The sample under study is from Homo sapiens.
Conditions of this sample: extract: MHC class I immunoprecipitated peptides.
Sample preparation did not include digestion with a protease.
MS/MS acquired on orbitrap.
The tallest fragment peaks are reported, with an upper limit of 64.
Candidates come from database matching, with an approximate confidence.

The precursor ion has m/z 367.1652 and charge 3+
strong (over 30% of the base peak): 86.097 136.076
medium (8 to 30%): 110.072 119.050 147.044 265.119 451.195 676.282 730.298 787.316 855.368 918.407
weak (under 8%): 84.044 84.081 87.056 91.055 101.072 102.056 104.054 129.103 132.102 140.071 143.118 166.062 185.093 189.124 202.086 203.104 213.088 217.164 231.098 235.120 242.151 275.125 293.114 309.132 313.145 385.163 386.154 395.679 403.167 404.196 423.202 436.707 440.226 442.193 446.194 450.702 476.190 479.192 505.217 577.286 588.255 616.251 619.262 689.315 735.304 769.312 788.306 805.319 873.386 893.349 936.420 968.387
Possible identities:
- YETEHHNGI (confidence 99%)
Modified residues: none; Theoretical neutral mass: 1098.4730 Da; Error: +0.7 ppm; Matched intensity: 59%; Neutral mass: 1098.474 Da; Stretches of unproven order: T3-E4, H6-N7
Assigned peaks: 84.044 immonium E-H2O, 86.097 immonium L/I, 87.056 immonium N, 102.056 immonium E, 110.072 immonium H, 132.102 y1, 136.076 immonium Y, 189.124 y2, 203.104 int ET-CO, 213.088 int ET-H2O, 231.098 int ET, 265.119 a2, 275.125 int HH, 293.114 b2, 309.132 int HNG, 395.679 y7-NH3^2, 404.196 y7^2, 423.202 y4-NH3, 440.226 y4, 446.194 int HHNG, 476.190 b8-NH3^2, 505.217 int TEHH, 577.286 y5, 893.349 b7-H2O, 918.407 y8-H2O, 936.420 y8, 968.387 b8